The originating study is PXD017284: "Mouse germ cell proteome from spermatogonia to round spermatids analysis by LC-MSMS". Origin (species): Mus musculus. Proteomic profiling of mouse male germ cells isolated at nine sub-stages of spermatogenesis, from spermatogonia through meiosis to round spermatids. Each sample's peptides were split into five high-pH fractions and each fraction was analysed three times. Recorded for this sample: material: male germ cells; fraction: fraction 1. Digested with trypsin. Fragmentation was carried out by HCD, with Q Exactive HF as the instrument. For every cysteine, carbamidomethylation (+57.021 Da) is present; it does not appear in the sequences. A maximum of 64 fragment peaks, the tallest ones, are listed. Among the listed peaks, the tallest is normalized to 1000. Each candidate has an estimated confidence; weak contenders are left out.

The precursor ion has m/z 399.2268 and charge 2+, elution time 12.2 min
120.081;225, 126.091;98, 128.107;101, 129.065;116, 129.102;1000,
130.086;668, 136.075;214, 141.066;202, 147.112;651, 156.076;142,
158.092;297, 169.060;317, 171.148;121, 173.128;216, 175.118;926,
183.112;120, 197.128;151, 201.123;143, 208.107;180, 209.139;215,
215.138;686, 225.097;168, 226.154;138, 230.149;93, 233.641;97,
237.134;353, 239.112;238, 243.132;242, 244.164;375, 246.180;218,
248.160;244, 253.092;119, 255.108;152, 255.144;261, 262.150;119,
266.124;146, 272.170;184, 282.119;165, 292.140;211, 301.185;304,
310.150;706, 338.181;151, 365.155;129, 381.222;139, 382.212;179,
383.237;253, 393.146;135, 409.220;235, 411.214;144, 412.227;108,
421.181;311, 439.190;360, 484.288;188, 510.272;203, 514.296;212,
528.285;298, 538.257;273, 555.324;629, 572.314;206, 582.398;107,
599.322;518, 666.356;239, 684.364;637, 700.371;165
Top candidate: IEATHVK (near certain)
Formula: C35H60N10O11
Monoisotopic mass: 796.4443 Da
Precursor mass error: -6.6 ppm
Bonds covered: 6 of 6
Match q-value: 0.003
Protein match: Poly(A) polymerase gamma (Papolg, Q6PCL9)
Organism: Mus musculus
Fragment ions:
147.11  y1
246.18  y2
383.24  y3
484.29  y4
555.32  y5
684.36  y6
243.13  b2
129.10  y1-18
130.09  y1-17
233.64  y4-18^2
666.36  y6-18
215.14  a2
292.14  internal ATH-18
310.15  internal ATH
338.18  internal THV
409.22  internal ATHV
439.19  internal EATH